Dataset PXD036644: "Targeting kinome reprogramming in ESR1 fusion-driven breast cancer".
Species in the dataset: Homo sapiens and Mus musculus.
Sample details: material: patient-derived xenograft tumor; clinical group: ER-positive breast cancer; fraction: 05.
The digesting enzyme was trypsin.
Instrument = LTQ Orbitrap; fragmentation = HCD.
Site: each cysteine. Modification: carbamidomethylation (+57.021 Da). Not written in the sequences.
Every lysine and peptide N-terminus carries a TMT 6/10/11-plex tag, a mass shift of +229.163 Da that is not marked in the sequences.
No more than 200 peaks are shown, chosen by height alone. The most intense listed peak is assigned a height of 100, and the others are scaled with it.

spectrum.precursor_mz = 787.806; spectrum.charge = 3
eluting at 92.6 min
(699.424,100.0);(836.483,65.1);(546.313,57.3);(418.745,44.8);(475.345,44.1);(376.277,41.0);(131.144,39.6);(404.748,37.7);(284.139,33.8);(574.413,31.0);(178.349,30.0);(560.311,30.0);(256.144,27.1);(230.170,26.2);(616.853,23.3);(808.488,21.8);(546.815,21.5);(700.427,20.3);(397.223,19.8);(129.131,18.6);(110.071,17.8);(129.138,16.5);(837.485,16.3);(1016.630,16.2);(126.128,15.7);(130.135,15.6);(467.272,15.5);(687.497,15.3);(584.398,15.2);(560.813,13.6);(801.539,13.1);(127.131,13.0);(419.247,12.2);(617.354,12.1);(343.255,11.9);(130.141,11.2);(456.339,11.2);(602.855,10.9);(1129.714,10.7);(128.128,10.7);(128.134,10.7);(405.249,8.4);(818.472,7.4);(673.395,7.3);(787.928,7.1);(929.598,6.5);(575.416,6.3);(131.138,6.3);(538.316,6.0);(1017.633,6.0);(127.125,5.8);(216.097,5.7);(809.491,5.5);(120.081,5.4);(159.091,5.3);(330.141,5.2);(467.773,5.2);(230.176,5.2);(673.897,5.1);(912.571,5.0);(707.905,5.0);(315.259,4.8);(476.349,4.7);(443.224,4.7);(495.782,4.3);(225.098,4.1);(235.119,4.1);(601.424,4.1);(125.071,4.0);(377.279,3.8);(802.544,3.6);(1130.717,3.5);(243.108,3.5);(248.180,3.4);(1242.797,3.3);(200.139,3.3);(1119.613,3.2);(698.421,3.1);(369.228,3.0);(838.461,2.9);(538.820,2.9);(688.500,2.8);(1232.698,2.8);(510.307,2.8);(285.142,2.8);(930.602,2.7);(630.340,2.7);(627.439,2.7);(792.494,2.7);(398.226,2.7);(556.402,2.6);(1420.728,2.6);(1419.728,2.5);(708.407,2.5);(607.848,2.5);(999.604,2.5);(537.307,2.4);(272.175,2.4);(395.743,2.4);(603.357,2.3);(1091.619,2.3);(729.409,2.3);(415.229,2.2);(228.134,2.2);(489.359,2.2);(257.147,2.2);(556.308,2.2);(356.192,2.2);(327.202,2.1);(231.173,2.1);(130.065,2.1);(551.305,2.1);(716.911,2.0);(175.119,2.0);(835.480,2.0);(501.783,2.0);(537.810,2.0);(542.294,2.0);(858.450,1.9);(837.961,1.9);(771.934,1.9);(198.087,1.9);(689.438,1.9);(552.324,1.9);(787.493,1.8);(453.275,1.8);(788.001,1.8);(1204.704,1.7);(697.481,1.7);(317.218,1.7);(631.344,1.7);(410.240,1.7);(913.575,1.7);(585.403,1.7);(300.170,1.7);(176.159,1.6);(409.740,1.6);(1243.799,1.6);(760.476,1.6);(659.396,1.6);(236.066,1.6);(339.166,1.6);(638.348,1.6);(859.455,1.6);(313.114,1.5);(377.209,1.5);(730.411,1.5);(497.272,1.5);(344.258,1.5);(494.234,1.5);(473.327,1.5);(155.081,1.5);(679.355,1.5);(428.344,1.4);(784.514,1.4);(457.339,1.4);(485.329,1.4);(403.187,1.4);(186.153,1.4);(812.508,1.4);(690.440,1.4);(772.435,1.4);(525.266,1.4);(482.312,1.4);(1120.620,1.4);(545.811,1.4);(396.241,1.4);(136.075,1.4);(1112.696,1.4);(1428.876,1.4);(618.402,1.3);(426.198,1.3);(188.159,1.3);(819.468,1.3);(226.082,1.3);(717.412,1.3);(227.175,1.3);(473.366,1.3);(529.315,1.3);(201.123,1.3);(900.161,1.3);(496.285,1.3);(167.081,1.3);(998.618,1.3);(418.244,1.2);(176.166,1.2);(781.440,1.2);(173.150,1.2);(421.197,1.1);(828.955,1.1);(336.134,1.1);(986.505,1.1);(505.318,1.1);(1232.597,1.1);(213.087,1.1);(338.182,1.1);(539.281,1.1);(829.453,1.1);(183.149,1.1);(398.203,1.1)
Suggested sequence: LLQDHPWLLSQNLVVK
Confidence: 99%
Modifications: only the fixed ones; Formula: C105[13C]8H183N25[15N]2O27; Calculated monoisotopic mass: 2360.3986 Da; Bonds covered: 15 of 15; Organism: Homo sapiens; Order not shown by the fragments: none
Peak annotations:
110.071,H immonium
126.128,tag reporter
127.125,tag reporter
127.131,tag reporter
128.128,tag reporter
128.134,tag reporter
129.131,tag reporter
129.138,tag reporter
130.135,tag reporter
130.141,tag reporter
131.138,tag reporter
131.144,tag reporter
159.091,W immonium
198.087,int SQ-H2O
200.139,int NL-CO
201.123,int LS
216.097,int SQ
227.175,int LL
228.134,int NL
230.170,whole tag
231.173,whole tag 13C
235.119,int HP
243.108,int QN
256.144,int PW-CO
257.147,int PW-CO 13C
272.175,int WL-CO
284.139,int PW
285.142,int PW 13C
300.170,int WL
315.259,a1
327.202,int NLV
330.141,int SQN
343.255,b1
344.258,b1 13C
356.192,int QNL
376.277,y1
377.279,y1 13C
397.223,int PWL
398.226,int PWL 13C
409.740,b5-H2O++
410.240,b5-H2O++ 13C
418.745,b5++
419.247,b5++ 13C
421.197,int HPW
428.344,a2
443.224,int LSQN
456.339,b2
457.339,b2 13C
467.272,b6++
467.773,b6++ 13C
475.345,y2
476.349,y2 13C
494.234,int LQDH
510.307,int PWLL
551.305,b7-H2O++
556.402,a3
560.311,b7++
560.813,b7++ 13C
574.413,y3
575.416,y3 13C
584.398,b3
585.403,b3 13C
607.848,b8-H2O++
616.853,b8++
617.354,b8++ 13C
673.395,b9++
673.897,b9++ 13C
687.497,y4
688.500,y4 13C
699.424,b4
700.427,b4 13C
707.905,b10-H2O++
708.407,b10-H2O++ 13C
716.911,b10++
717.412,b10++ 13C
771.934,b11-H2O++
772.435,b11-H2O++ 13C
784.514,y5-NH3
801.539,y5
802.544,y5 13C
808.488,a5
809.491,a5 13C
818.472,b5-H2O
819.468,b5-H2O 13C
828.955,b12-H2O++
829.453,b12-H2O++ 13C
836.483,b5
837.485,b5 13C
837.961,b12++
838.461,b12++ 13C
912.571,y6-NH3
913.575,y6-NH3 13C
929.598,y6
930.602,y6 13C
998.618,y7-H2O
999.604,y7-NH3
1016.630,y7
1017.633,y7 13C
1091.619,a7
1112.696,y8-NH3
1119.613,b7
1120.620,b7 13C
1129.714,y8
1130.717,y8 13C
1204.704,a8
1232.698,b8
1242.797,y9
1243.799,y9 13C
1428.876,y10